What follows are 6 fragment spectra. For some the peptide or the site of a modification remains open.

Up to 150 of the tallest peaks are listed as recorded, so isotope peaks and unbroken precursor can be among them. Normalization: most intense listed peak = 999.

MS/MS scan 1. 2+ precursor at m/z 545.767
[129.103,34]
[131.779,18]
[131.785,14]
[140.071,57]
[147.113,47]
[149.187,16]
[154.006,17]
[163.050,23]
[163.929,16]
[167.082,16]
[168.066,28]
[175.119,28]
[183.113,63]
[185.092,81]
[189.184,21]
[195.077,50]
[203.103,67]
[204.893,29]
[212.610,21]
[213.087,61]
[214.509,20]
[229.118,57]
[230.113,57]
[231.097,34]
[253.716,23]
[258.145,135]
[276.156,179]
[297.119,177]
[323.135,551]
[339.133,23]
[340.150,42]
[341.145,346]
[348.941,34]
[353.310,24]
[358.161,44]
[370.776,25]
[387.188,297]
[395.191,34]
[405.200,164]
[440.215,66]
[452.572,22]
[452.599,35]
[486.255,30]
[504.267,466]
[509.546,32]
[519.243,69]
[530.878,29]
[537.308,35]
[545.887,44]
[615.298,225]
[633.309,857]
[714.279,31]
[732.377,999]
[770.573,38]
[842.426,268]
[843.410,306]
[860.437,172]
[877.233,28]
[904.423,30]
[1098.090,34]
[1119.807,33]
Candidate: ETQVEVEEK
Assignment confidence: 99%
Fragment ions: y6+ (732.377), y5+ (633.309), y4+ (504.267), b3-H2O+ (341.145), y7-NH3+ (843.410), y3-H2O+ (387.188), y7-H2O+ (842.426), y5-H2O+ (615.298), y2+ (276.156), y7+ (860.437), y3+ (405.200), y2-H2O+ (258.145), a2+ (203.103), b4-H2O+ (440.215), b2-H2O+ (213.087), internal-VE (229.118), internal-TQ (230.113), y1+ (147.113), internal-EVE (358.161), internal-EVE-H2O (340.150), y1-H2O+ (129.103), b2+ (231.097), y4-H2O+ (486.255)

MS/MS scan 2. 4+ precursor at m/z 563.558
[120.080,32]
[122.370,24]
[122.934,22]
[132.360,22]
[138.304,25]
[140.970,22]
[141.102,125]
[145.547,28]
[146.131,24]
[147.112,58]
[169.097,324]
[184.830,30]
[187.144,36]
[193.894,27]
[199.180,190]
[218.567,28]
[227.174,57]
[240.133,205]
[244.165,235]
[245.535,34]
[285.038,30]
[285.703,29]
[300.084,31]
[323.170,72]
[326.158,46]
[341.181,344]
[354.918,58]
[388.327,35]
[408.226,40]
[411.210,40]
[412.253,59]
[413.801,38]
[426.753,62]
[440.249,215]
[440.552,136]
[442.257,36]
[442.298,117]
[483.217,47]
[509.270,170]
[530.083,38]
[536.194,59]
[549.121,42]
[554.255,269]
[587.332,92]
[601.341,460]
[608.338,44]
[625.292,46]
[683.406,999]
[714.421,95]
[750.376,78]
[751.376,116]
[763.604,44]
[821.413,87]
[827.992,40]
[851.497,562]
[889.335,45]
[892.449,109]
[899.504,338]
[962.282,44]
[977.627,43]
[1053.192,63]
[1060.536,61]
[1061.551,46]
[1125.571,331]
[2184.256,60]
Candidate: GPGGDVAPVAAPAPAATPAPTAAVPK
Assignment confidence: 90%
Fragment ions: y7+ (683.406), y9+ (851.497), internal-PAAT (341.181), b7+ (554.255), y2+ (244.165), internal-PTAAV (440.249), internal-AAP (240.133), internal-PAPAAT (509.270), b11+ (892.449), y13-H2O++ (587.332), b10+ (821.413), b9+ (750.376), b13+ (1060.536), y1+ (147.112), b6+ (483.217)

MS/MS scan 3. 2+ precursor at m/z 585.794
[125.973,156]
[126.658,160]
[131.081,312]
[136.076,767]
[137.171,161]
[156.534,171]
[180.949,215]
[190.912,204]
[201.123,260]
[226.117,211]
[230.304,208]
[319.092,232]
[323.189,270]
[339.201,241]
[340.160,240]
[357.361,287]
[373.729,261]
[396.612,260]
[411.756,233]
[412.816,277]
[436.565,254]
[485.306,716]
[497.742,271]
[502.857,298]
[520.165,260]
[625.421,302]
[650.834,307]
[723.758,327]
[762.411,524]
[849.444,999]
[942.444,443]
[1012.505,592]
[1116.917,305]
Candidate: SAYSYNPQIK
Assignment confidence: 90%
Fragment ions: y7+ (849.444), imm(Y) (136.076), y4+ (485.306), y8+ (1012.505), y6+ (762.411), a2+ (131.081), internal-PQI (339.201), internal-NPQ (340.160)

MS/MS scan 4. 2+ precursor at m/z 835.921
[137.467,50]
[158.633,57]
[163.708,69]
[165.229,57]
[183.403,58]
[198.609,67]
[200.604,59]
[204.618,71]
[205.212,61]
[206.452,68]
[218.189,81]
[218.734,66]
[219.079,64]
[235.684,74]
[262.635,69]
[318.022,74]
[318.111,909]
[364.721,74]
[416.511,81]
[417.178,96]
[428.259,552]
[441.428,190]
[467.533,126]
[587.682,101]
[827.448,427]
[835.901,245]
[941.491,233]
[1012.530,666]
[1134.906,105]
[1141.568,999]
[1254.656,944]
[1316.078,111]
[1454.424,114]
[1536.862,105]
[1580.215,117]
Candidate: DMAVLEANGGVWPGVR
Assignment confidence: 90%
Fragment ions: y11+ (1141.568), y12+ (1254.656), b3+ (318.111), y10+ (1012.530), y4+ (428.259), y8+ (827.448), y9+ (941.491), b4+ (417.178), a2+ (219.079)

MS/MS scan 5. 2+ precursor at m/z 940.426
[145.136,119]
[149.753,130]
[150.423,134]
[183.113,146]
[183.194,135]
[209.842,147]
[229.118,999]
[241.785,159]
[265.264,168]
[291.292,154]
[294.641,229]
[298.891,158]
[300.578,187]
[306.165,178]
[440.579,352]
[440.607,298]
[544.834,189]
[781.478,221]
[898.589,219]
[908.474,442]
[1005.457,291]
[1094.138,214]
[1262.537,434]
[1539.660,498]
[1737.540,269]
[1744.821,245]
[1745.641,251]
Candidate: EVLFEEEEDVVEEER
Assignment confidence: 60%
Fragment ions: b2+ (229.118), y10+ (1262.537), b8+ (1005.457)

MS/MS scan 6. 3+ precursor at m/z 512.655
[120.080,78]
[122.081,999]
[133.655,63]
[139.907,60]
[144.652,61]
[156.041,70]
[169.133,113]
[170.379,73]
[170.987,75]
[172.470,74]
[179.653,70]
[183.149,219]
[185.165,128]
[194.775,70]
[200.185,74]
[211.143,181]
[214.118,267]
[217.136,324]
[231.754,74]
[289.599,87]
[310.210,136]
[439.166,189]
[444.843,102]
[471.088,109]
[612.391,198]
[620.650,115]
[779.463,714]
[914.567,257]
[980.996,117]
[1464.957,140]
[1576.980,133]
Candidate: AAAVPIVIAINKIDK
Assignment confidence: 60%
Fragment ions: b3+ (214.118), y8+ (914.567), y11++ (612.391)

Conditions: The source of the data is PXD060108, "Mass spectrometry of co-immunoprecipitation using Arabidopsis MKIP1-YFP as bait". The biological source of the sample is Arabidopsis thaliana. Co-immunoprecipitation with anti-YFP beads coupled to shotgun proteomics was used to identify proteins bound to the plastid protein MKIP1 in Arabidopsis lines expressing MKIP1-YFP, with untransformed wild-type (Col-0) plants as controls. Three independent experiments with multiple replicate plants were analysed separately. Proteins were proteolysed with trypsin. Mass spectrometer used: Q Exactive. Multiply charged fragments may be listed at their singly charged m/z, since the data were charge-deconvoluted.